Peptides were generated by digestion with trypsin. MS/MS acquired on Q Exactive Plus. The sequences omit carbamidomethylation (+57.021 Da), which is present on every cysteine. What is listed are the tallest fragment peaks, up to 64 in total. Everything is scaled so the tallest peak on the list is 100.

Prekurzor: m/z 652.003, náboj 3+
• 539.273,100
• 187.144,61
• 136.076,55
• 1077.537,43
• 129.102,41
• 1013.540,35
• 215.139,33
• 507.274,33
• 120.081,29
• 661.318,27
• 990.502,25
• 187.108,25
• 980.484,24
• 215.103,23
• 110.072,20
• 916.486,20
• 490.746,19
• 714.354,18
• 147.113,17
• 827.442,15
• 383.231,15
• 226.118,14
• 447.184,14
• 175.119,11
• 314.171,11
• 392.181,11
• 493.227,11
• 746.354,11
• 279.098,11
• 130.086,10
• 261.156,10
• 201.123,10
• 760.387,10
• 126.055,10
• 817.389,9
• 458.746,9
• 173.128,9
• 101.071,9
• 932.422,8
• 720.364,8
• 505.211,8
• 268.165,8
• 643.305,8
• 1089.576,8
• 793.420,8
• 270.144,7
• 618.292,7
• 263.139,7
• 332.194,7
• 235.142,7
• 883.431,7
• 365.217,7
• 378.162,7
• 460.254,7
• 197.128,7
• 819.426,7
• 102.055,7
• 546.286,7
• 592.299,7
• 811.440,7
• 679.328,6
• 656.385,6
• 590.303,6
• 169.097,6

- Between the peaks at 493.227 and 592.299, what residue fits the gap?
  A gap of 99.072 fits valine (V), residue mass 99.068.

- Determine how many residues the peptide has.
  The peptide has 17 residues.

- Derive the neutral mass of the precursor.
  A neutral mass of 1952.987 Da follows from (m/z − 1.00728) × 3.

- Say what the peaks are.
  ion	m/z
imm(Q)	101.071
y1-H2O	129.102
y1-NH3	130.086
imm(Y)	136.076
y1	147.113
internal VS-H2O	169.097
internal VS	187.108
a2	187.144
b2-H2O	197.128
internal DV	215.103
b2	215.139
y2	261.156
internal YD	279.098
y3	332.194
internal YDV	378.162
internal SVVP	383.231
internal LYD	392.181
y8-CH4SO++	458.746
y4	460.254
y8++	490.746
b4	493.227
internal PPYM(ox)	505.211
y9-CH4SO++	507.274
y9++	539.273
b5	592.299
internal PPYM(ox)I	618.292
b6-H2O	661.318
b6	679.328
y6	720.364
internal PPYM(ox)IQ	746.354
b7-H2O	760.387
y7	883.431
y8-CH4SO	916.486
y8	980.484
y9-CH4SO	1013.540
y9	1077.537

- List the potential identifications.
  - TLYDVSVVPPYM(ox)IQANK, almost certain